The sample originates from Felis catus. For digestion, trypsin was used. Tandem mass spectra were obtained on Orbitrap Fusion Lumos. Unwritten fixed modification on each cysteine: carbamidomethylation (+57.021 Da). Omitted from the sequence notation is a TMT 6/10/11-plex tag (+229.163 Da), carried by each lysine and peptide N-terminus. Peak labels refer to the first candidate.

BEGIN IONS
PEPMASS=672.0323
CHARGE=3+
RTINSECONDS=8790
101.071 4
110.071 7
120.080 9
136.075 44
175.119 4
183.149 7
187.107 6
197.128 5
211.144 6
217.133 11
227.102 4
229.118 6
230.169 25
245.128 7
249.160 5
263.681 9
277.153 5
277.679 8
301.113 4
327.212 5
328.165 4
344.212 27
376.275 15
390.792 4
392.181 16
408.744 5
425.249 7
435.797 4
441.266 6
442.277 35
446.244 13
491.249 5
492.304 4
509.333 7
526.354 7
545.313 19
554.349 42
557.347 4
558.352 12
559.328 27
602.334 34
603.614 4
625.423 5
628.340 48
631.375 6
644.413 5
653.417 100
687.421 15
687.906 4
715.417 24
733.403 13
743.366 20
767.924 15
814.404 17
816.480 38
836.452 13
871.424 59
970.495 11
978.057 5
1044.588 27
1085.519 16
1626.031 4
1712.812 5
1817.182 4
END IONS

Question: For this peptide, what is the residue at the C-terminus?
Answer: Arginine, R.

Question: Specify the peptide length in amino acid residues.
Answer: Number of residues: 17.

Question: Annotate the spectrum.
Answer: b4+ 653.417 | y9+ 871.424 | y6+ 628.340 | imm Y 136.075 | b3+ 554.349 | b5+ 816.480 | y4+ 442.277 | b1+ 344.212 | b7+ 1044.588 | intact tag 230.169 | y7+ 743.366 | y8+ 814.404 | int YLD 392.181 | y11+ 1085.519 | y10+ 970.495 | y4-NH3+ 425.249 | int PL-CO 183.149 | a3+ 526.354 | b2+ 441.266 | int PL 211.144 | int LD 229.118 | int YL 277.153 | y3-H2O+ 327.212 | int YL-CO 249.160 | int VYLD 491.249 | a4+ 625.423 | int GADG 301.113 | int EP 227.102 | y1+ 175.119

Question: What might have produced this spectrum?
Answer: NPLVYLDVGADGEPLGR (high)

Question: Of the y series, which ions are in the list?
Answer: y1, y4, y6, y7, y8, y9, y10 and y11.

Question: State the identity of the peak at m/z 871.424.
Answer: The signal at m/z 871.424 corresponds to y9+, namely the last 9 residues (GADGEPLGR), charge 1+.

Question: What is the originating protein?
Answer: Peptidyl-prolyl cis-trans isomerase (PPIF, A0ABI7Z3F0), residues 42 to 58.